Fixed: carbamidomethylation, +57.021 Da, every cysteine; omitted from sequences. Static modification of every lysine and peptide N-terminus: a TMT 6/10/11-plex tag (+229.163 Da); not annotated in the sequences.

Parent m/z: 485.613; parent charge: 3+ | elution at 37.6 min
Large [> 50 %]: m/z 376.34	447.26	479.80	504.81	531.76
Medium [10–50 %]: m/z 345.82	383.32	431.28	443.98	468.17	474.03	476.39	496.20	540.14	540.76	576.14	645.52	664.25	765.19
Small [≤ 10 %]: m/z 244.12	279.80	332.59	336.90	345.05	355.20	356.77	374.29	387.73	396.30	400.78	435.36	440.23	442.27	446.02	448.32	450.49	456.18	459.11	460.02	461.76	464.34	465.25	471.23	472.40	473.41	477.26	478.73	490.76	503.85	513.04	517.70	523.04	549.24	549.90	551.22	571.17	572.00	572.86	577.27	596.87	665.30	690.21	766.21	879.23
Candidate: GTYLTNEAK
ID confidence: 99%
Molecular formula: C59[13C]8H109N13[15N]2O20
Calculated monoisotopic mass: 1453.8182 Da
Matched intensity: 59%
Backbone bonds with an ion: 6 of 8
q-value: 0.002
Source protein: Cell adhesion molecule 2 (Cadm2, Q8BLQ9)
Organism: Mus musculus
Neutral mass: 1453.817 Da
Order taken from the database: G1-Y3
Marked peaks: b(7)++ (504.81), y(1) (376.34), y(2) (447.26), p-H2O+++ (479.80), b(8)++ (540.14), y(4)++ (345.82), b(6)-H2O++ (431.28), b(4) (664.25), b(5) (765.19), b(5)++ (383.32), y(3) (576.14), y(2) iso1 (448.32), y(5)++ (396.30), b(5) iso1 (766.21), b(4) iso1 (665.30), y(4) (690.21), b(6) (879.23), b(3) (551.22), y(3) iso1 (577.27)

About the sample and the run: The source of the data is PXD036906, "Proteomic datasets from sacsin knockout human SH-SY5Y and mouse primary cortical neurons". Organism(s): Mus musculus. Proteolysis was carried out with trypsin. The peptide ions were fragmented by CID. The fragment scans are low resolution (about ±0.5 m/z).